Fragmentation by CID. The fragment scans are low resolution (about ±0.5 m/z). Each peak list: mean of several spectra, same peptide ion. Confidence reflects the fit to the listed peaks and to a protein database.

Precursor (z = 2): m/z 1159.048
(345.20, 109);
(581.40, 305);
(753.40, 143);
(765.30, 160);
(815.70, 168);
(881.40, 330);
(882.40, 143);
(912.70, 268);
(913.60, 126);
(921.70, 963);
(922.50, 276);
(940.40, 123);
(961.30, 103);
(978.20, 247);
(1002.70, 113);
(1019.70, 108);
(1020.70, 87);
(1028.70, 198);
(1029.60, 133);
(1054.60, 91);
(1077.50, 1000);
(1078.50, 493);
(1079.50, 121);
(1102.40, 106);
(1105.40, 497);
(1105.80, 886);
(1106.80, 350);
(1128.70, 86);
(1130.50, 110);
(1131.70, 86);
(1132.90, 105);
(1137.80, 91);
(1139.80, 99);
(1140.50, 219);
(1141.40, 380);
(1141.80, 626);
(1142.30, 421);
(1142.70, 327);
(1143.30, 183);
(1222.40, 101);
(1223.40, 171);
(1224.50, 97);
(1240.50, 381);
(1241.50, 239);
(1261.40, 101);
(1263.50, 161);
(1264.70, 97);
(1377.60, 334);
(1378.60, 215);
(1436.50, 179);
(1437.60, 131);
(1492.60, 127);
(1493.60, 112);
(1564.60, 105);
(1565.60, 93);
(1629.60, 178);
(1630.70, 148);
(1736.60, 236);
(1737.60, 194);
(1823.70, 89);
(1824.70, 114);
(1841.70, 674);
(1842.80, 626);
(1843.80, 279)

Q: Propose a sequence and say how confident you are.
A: NFTIPDHDNWPVGAGDSSFIK
Confidence: 99%
Competing matches: -

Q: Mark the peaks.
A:
* 345.20 = b3-H2O
* 581.40 = y5
* 753.40 = y7
* 881.40 = y9
* 882.40 = y9 13C
* 921.70 = y17 2+
* 940.40 = b8
* 978.20 = y18 2+
* 1028.70 = y19 2+
* 1077.50 = y11
* 1078.50 = y11 13C
* 1222.40 = b10-H2O
* 1223.40 = b10-NH3
* 1224.50 = b10-NH3 13C
* 1240.50 = b10
* 1241.50 = b10 13C
* 1263.50 = y12
* 1264.70 = y12 13C
* 1377.60 = y13
* 1378.60 = y13 13C
* 1436.50 = b12
* 1437.60 = b12 13C
* 1492.60 = y14
* 1564.60 = b14
* 1565.60 = b14 13C
* 1629.60 = y15
* 1630.70 = y15 13C
* 1736.60 = b16
* 1737.60 = b16 13C
* 1823.70 = b17
* 1824.70 = y17-NH3
* 1841.70 = y17
* 1842.80 = y17 13C

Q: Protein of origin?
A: Peroxisomal trans-2-enoyl-CoA reductase (Pecr, Q9WVK3), residues 271 to 291.

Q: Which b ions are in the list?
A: b8, b10, b12, b14, b16 and b17.